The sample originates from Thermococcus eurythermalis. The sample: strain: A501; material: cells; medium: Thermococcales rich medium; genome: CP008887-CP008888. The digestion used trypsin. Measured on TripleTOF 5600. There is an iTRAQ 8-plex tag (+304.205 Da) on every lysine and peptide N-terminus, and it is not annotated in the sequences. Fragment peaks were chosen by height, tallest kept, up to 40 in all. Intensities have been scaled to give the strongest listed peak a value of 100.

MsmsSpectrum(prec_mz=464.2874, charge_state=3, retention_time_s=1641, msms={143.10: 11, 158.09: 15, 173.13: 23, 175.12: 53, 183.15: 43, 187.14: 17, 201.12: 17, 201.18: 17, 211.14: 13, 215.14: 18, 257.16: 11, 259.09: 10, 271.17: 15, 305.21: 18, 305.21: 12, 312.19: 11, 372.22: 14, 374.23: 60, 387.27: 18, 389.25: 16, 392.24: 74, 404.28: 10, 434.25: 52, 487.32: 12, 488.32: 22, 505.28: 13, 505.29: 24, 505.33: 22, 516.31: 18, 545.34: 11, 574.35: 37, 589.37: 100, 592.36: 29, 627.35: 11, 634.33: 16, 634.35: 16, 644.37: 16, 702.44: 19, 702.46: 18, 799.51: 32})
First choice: SISPITVTLR (confidence 0.99)
Mods: only the fixed ones
Chemical formula: C55[13C]7H111N16[15N]O18
Monoisotopic mass: 1389.8498 Da
Mass error: -6.8 ppm
Explained intensity: 63%
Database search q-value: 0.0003
Protein match: Uncharacterized protein (TEU_04040, A0A097QSX9)
Protein positions: 694-703
Organism: Thermococcus eurythermalis
Measured neutral mass: 1389.840 Da
Peak labels:
y5 589.37
b1 392.24
y1 175.12
internal-PI-CO 183.15
b3-H2O 574.35
y7 799.51
b3 592.36
internal-IS-CO 173.13
b2 505.33
y4 488.32
y6 702.44
internal-IT 215.14
internal-IT-CO 187.14
internal-IS 201.12
y3 389.25
y1-NH3 158.09
y2-NH3 271.17
y3-NH3 372.22
internal-PI 211.14
intact tag 305.21
b2-H2O 487.32